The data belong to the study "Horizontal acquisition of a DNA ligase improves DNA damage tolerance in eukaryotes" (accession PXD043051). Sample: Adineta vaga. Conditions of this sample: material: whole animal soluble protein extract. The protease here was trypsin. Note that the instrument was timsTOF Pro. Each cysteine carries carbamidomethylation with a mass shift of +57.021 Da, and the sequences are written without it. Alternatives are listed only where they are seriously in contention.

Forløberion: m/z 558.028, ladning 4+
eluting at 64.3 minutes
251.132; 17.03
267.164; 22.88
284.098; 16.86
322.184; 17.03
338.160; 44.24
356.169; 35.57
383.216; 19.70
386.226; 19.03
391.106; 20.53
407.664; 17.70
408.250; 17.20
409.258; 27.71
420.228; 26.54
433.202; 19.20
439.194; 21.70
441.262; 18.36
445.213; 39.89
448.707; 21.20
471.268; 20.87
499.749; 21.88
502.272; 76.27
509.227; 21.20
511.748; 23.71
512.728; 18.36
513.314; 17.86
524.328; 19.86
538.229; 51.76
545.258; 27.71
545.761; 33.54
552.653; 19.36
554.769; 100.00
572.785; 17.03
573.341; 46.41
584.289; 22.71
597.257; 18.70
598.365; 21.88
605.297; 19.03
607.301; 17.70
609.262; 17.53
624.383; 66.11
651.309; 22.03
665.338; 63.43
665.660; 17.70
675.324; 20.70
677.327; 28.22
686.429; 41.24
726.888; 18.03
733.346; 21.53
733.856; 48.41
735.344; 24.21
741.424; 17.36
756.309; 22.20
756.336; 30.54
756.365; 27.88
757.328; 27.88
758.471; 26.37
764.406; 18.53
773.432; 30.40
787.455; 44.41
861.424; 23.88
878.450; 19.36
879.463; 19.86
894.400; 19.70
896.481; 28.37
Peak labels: 322.184: int. AHI, 338.160: b3-H2O, 356.169: b3, 502.272: y4, 545.258: b10-H2O++, 545.761: b10-H2O++ M+1, 584.289: b5, 665.338: y5, 733.346: b13++, 756.336: b7, 764.406: y6, 861.424: y7-NH3, 878.450: y7
Rank 1: FAHIDGDHLTMLNVYHAFK
Estimated probability: 90%
Modified residues: none; Elemental formula: C103H149N27O27S; Bonds covered: 7 of 18; Observed mass: 2228.083 Da; Order not fixed by the main ion series: F1-H3, I4-D5, G6-D7, H8-L12, H16-K19